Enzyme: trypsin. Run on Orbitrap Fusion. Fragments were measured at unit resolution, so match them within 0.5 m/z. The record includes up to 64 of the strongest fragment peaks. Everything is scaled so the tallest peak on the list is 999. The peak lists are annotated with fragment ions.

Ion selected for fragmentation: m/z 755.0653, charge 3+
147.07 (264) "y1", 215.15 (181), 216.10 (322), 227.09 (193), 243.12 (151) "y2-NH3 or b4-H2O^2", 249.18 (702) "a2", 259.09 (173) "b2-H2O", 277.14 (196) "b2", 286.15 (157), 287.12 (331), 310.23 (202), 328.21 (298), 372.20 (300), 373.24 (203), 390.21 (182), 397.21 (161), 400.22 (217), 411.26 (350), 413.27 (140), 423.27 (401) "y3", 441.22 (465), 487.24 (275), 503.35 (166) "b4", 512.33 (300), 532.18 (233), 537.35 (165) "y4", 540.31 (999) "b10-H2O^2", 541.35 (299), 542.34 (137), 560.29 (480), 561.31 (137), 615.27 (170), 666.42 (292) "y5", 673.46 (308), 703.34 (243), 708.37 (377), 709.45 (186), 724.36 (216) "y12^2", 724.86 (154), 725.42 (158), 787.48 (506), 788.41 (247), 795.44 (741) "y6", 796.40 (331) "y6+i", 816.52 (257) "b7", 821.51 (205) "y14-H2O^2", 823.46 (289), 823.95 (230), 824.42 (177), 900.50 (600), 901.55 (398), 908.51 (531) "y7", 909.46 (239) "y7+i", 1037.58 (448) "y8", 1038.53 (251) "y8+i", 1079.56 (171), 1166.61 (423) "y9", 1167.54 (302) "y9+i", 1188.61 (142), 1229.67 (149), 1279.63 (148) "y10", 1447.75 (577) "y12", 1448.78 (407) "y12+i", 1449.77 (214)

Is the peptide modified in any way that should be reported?
No, none.

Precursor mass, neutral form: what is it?
(m/z − 1.00728) × 3 = 2262.174 Da.

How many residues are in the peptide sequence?
It has 19 residues.

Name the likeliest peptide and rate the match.
#1 YIPETLVPAIEELEENYLK: 99%

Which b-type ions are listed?
b2, b4 and b7.

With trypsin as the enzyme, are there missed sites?
No site was missed.